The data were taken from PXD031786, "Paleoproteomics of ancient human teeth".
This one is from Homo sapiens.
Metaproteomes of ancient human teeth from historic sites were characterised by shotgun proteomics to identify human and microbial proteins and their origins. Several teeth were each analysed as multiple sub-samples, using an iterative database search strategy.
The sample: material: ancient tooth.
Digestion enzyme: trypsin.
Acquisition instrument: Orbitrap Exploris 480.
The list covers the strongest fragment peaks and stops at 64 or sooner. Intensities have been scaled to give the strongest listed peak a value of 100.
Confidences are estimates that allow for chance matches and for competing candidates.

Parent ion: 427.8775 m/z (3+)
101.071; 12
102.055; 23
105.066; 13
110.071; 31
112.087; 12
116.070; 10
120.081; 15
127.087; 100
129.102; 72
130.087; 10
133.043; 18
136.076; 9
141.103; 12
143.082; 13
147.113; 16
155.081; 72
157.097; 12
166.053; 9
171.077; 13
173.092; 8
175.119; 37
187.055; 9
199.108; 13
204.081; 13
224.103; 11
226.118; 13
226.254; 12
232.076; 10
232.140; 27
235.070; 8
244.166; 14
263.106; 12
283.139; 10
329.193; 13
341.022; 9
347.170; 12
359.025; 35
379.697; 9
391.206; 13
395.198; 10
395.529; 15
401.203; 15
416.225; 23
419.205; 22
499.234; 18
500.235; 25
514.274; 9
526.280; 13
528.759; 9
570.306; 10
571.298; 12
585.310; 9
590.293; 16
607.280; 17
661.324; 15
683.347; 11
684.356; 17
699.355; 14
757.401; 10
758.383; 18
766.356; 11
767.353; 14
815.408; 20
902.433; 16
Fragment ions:
175.119 → y1
232.140 → y2
347.170 → y3
590.293 → y5
661.324 → y6
758.383 → y7
379.697 → y7++
815.408 → y8
902.433 → y9
528.759 → y11++
155.081 → b2
226.118 → b3
283.139 → b4
127.087 → a2
112.087 → immonium R-NH3
Proposed sequence: GPAGPSGPAGK(cm)DGR [0.75]
Neutral mass: 1280.611 Da